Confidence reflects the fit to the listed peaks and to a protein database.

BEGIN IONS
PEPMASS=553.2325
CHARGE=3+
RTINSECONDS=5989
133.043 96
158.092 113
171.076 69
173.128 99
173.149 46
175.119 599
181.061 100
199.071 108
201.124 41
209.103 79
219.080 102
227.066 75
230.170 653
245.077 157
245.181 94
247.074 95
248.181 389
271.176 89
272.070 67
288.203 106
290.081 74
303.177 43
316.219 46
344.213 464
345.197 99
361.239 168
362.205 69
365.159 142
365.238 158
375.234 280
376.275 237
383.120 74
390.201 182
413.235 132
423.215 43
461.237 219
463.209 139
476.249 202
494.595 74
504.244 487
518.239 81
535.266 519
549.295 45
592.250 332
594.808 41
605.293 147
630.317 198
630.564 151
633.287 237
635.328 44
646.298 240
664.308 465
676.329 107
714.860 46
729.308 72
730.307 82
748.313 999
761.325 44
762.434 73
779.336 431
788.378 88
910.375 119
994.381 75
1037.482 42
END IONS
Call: [+229.1629]-NC[+57.0215]EDMDEC[+57.0215]SIR (confidence 99%)
Modified residues: a TMT 6/10/11-plex tag on the N-terminus, carbamidomethylation on C2 and carbamidomethylation on C8; Chemical formula: C60[13C]4H105N18[15N]O26S3; Mass error: +0.7 ppm; Matched intensity: 65%; Source protein: Fibrillin-1 (FBN1, P35555); Observed mass: 1656.676 Da; Order taken from the database: none
Ion assignments:
748.31  b4
230.17  intact tag
175.12  y1
535.27  y4
504.24  b2
664.31  y5
344.21  b1
779.34  y6
375.23  y3
646.30  y5-H2O
633.29  b3
476.25  a2
245.08  int(ED)
605.29  a3
910.38  y7
158.09  y1-NH3
288.20  y2
219.08  int(DM-CO)
173.13  int(SI-CO)
133.04  imm(C(cam))
247.07  int(DM)
271.18  y2-NH3
730.31  b4-H2O
518.24  y4-NH3
994.38  b6
227.07  int(ED-H2O)
290.08  int(C[+57.0215]E)
272.07  int(C[+57.0215]E-H2O)
316.22  a1
761.33  y6-H2O
201.12  int(SI)

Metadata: Sample origin: Homo sapiens. The sample: material: lung tissue; clinical group: never-smoker lung adenocarcinoma without EGFR or ALK alteration; extract: tryptic peptides, high-pH reversed-phase fraction, global proteome; fraction: 19. Digestion was done with trypsin. Precursors were fragmented using HCD; instrument: Q Exactive.